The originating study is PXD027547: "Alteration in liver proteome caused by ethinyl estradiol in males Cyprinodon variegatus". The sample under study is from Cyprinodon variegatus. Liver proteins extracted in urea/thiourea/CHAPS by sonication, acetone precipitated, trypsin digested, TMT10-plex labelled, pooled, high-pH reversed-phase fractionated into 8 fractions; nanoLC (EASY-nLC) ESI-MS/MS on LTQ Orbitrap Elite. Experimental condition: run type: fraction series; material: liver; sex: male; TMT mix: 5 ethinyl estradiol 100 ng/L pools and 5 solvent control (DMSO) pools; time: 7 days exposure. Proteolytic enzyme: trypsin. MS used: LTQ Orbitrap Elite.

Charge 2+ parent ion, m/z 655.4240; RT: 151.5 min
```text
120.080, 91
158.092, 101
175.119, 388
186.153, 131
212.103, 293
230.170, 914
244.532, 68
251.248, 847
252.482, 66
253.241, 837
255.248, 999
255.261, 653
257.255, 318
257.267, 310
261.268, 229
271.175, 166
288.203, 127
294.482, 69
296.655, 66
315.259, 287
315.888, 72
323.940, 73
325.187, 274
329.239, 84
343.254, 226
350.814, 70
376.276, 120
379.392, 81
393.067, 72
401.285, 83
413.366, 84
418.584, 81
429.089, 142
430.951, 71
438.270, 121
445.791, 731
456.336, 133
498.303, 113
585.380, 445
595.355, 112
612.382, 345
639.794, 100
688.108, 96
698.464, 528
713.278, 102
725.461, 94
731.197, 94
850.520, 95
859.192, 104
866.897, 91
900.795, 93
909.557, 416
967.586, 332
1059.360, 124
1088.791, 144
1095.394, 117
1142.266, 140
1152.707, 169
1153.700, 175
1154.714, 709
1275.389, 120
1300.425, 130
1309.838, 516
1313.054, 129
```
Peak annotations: 158.09 (y1-NH3), 175.12 (y1), 230.17 (cleaved tag), 271.18 (y2-NH3), 288.20 (y2), 315.26 (a1), 325.19 (LPN internal), 343.25 (b1), 401.29 (y3), 438.27 (LPNI internal), 456.34 (b2), 498.30 (y4-NH3), 585.38 (b3), 595.36 (y5-NH3), 612.38 (y5), 698.46 (b4), 725.46 (y6), 909.56 (b6), 967.59 (y8), 1309.84 (parent)
Rank 1: (tmt)-IIELPNIIR
Probability: 99%
Mass error: +0.2 ppm | Bond coverage: 7 of 8 | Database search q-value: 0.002 | Measured neutral mass: 1308.833 Da | Residues the ladder does not order: P5-N6